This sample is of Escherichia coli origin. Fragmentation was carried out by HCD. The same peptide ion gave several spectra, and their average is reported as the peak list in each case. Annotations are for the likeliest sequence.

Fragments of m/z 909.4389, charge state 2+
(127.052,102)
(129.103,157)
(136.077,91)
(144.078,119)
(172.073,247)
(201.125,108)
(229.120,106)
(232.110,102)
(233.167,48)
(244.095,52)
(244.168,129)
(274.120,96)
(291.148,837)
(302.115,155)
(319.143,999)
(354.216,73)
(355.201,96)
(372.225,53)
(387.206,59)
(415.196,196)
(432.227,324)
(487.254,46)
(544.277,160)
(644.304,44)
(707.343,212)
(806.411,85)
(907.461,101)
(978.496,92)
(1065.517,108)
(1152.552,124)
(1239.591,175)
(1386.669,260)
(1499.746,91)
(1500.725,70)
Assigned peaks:
244.168 → y2 +PK
372.225 → y3 +Q
487.254 → y4 +D
544.277 → y5 +G
707.343 → y6 +Y
806.411 → y7 +V
907.461 → y8 +T
978.496 → y9 +A
1065.517 → y10 +S
1152.552 → y11 +S
1239.591 → y12 +S
1386.669 → y13 +F
1499.746 → y14 +I
172.073 → b1 +[+57.0215]-N
319.143 → b2 +F
432.227 → b3 +I
129.103 → y1-H2O
354.216 → y3-H2O
355.201 → y3-NH3
302.115 → b2-NH3
415.196 → b3-NH3
144.078 → a1
291.148 → a2
201.125 → internal TV
244.095 → internal DQ
136.077 → imm(Y)
1500.725 → y14 M+1
Best hit: [+57.0215]-NFIFSSSATVYGDQPK
Chance of being right: 99%
Molecular formula: C82H120N20O27; Share of listed intensity explained: 90%; Protein: UDP-glucose 4-epimerase (galE, P09147)